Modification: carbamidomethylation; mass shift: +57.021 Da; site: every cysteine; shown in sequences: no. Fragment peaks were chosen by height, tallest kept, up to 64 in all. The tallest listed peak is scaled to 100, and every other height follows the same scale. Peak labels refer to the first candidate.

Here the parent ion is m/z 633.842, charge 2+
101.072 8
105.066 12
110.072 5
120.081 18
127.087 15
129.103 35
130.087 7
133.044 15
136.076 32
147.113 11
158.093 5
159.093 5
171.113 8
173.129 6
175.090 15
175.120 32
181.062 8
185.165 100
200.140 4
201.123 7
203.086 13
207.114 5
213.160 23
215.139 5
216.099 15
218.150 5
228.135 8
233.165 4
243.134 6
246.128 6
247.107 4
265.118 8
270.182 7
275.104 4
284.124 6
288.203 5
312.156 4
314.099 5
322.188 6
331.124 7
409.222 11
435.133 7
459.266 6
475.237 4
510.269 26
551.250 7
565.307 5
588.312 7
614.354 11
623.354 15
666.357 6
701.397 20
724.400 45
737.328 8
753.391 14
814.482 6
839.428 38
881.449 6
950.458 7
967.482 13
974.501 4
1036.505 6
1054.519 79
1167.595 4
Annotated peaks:
101.072 → Q immonium
120.081 → F immonium
158.093 → y1-NH3
173.129 → int. IS-CO
175.120 → y1
185.165 → a2
201.123 → int. IS
213.160 → b2
215.139 → int. TL
216.099 → int. SQ
322.188 → y2
331.124 → int. SQD
409.222 → y3
475.237 → y8-H2O²⁺
510.269 → y4
623.354 → y5
724.400 → y6
839.428 → y7
950.458 → y8-NH3
967.482 → y8
1036.505 → y9-H2O
1054.519 → y9
1167.595 → y10
Proposed sequence: VISQDTLTSFR
Estimated probability: 0.90
Elemental formula: C55H91N15O19
Calculated mass: 1265.6616 Da
Intensity explained: 57%
From protein: Nucleolar GTP-binding protein 2 (nog-2, Q7SHR8)
Protein positions: 82-92
Organism: Neurospora crassa
Precursor neutral mass: 1265.669 Da
Residues the ladder does not order: none

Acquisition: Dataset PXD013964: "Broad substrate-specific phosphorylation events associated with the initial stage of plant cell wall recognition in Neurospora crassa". Source species: Neurospora crassa. Experimental condition: strain: FGSC 2489; genotype: wild type; medium: Vogel's salts, pre-grown on 2% sucrose; treatment: cellobiose; dose: 0.5%; time: 2 minute. The digest was prepared with trypsin. Instrument of acquisition: Q Exactive.